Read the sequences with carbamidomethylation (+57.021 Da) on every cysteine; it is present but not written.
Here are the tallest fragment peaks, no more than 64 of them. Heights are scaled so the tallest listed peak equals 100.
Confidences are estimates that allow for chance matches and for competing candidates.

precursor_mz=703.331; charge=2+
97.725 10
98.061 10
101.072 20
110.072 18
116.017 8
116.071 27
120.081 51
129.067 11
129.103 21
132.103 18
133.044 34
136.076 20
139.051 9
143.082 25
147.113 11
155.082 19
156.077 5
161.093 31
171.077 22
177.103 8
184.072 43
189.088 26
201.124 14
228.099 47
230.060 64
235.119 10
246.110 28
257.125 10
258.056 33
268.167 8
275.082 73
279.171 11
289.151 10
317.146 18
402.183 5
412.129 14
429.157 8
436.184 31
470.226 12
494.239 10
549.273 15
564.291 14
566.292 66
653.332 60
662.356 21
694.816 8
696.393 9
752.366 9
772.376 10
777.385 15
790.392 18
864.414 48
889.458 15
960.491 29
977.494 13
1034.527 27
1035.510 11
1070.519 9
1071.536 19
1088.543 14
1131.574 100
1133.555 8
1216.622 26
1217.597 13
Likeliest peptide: CNPGLSDLICEK (secure, 99%)
Modifications: only the fixed ones
Theoretical neutral mass: 1404.6377 Da
Backbone bonds with an ion: 9 of 11
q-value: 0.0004
Organism: Nematostella vectensis
Observed mass: 1404.647 Da
Termini: one end was not made by the enzyme
Order not fixed by the main ion series: C1-N2, C10-E11
Peak annotations: y10 (1131.57) | b2 (275.08) | y10^2+ (566.29) | y7 (864.41) | a1 (133.04) | b2-NH3 (258.06) | y3 (436.18) | y9 (1034.53) | y1-H2O (129.10) | y5 (662.36) | y4 (549.27) | y6 (777.39) | b4-NH3 (412.13) | y8 (977.49) | internal-PGLSD (470.23) | y1 (147.11) | internal-PGL (268.17) | b4 (429.16) | precursor-NH3^2+ (694.82)

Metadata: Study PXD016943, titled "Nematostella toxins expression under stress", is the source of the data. Sampled organism(s): Nematostella vectensis. Recorded for this sample: material: whole polyps (3 females pooled); strain: North Carolina population; treatment: control (20 °C, normal conditions). The proteins underwent trypsin digestion. Acquired on Q Exactive with HCD.